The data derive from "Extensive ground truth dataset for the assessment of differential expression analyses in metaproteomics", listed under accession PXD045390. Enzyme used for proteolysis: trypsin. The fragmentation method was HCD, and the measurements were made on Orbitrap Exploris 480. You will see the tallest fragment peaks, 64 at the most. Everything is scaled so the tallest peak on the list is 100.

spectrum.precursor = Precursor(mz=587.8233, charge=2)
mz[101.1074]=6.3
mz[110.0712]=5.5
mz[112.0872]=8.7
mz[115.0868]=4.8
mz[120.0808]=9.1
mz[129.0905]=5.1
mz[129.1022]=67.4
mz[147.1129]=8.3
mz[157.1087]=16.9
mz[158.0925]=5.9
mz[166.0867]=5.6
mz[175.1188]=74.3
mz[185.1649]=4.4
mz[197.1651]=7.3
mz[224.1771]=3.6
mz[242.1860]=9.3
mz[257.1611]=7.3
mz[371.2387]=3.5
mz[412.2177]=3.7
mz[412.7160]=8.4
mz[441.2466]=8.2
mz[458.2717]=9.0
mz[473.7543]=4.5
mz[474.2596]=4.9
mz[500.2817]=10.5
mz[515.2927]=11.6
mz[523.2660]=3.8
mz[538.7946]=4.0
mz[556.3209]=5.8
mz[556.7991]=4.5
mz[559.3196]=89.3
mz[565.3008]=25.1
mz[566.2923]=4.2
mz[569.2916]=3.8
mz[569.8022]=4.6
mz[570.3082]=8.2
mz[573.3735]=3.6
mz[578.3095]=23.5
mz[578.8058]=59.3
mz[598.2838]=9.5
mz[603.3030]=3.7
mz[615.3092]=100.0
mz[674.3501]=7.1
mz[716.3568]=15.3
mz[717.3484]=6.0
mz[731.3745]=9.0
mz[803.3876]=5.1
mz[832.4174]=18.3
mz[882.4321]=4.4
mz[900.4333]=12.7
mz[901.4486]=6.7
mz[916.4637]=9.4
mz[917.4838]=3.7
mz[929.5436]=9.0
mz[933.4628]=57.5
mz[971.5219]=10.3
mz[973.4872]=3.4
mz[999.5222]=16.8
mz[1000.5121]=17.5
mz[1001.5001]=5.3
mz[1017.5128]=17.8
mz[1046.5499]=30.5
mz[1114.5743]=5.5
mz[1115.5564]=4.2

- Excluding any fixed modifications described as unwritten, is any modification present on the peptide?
  No, none.

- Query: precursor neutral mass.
  1173.632 Da, obtained as 2 × (m/z − 1.00728).

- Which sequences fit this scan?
  KLTTQELADR
Match probability: 99%

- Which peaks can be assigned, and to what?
  175.12 y1+, 933.46 y8+, 1046.55 y9+, 832.42 y7+, 1000.51 b9+, 157.11 y1-H2O+, 242.19 b2+, 731.37 y6+, 112.09 Imm-R-NH3, 101.11 a1+, 158.09 y1-NH3+, 474.26 y4+, 603.30 y5+, 224.18 b2-H2O+

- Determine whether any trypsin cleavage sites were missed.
  1, after K1.

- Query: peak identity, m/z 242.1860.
  m/z 242.1860 is assigned as b2+, that is, the first 2 residues (KL), charge 1+.

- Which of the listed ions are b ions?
  b2 and b9.

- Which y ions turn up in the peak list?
  y1, y4, y5, y6, y7, y8 and y9.